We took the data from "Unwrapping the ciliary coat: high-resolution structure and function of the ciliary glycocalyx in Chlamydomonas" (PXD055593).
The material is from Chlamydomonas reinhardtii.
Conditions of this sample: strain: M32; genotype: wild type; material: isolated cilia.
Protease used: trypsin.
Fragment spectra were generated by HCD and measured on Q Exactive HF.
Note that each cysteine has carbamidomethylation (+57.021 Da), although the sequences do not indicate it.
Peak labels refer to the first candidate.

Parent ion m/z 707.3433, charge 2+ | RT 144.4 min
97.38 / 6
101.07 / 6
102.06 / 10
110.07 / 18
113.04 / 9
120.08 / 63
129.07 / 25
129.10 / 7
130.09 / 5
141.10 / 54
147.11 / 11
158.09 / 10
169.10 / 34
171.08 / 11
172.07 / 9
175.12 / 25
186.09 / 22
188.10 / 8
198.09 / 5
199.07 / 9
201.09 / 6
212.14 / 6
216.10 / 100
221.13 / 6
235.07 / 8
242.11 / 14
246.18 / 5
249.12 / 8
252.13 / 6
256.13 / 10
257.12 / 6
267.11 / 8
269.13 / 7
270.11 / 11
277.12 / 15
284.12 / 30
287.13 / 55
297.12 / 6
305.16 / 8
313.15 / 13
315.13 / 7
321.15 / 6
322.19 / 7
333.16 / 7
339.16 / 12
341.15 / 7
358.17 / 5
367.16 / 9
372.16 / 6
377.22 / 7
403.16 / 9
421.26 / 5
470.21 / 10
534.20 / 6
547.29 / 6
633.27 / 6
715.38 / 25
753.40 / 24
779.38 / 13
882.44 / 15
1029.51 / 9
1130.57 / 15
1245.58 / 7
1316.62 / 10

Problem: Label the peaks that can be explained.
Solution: y1 (175.12), y2 (322.19), y3 (421.26), y6 (753.40), y7 (882.44), y8 (1029.51), y9 (1130.57), y10 (1245.58), y11 (1316.62), b2 (169.10), b3 (284.12), y1-NH3 (158.09), y2-NH3 (305.16), b4-H2O (367.16), a2 (141.10), a3 (256.13), internal-EGQ-H2O (297.12), internal-EGQ (315.13), internal-GQF (333.16), immonium Q (101.07), immonium E (102.06), immonium F (120.08)

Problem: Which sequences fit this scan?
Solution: PADTFEGQFVFR
How sure: 99%
Lower-ranked matches: nothing close

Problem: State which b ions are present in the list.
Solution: b2 and b3.

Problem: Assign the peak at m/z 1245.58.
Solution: The peak at m/z 1245.58 is the ion y10, which here means the last 10 residues (DTFEGQFVFR), charge 1+.